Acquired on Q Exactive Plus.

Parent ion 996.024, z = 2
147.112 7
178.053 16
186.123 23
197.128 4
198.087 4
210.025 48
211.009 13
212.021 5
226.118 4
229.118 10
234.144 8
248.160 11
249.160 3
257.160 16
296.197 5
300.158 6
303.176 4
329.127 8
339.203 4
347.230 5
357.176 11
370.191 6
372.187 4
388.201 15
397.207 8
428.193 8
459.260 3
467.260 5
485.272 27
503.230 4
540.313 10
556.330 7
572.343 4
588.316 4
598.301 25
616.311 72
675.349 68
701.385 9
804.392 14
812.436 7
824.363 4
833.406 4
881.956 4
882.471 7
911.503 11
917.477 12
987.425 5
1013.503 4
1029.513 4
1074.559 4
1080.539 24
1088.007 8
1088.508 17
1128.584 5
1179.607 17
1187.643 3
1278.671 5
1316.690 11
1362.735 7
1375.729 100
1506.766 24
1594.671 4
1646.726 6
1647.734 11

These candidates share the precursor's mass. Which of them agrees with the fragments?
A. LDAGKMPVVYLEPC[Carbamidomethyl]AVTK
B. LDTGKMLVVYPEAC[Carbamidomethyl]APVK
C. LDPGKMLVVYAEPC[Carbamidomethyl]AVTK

A, that is, LDAGKMPVVYLEPC[Carbamidomethyl]AVTK. In terms of matched b and y ions, the counts are 22 for A, 3 for B and 10 for C.

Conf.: firm
Peak identities:
- 147.112: y1
- 186.123: int. GK
- 197.128: int. PV
- 229.118: b2
- 248.160: y2
- 249.160: y2 13C
- 257.160: int. AGK
- 296.197: int. PVV
- 300.158: b3
- 329.127: int. PC[Carbamidomethyl]A
- 347.230: y3
- 357.176: b4
- 372.187: int. DAGK
- 388.201: int. AGKM
- 428.193: int. PC[Carbamidomethyl]AV
- 459.260: int. PVVY
- 467.260: b5-H2O
- 485.272: b5
- 572.343: int. PVVYL
- 588.316: a6
- 598.301: b6-H2O
- 616.311: b6
- 675.349: y6
- 701.385: int. PVVYLE
- 804.392: y7
- 812.436: b8
- 881.956: y16(2+)
- 882.471: y16(2+) 13C
- 911.503: b9
- 917.477: y8
- 1074.559: b10
- 1080.539: y9
- 1179.607: y10
- 1187.643: b11
- 1278.671: y11
- 1316.690: b12
- 1375.729: y12
- 1506.766: y13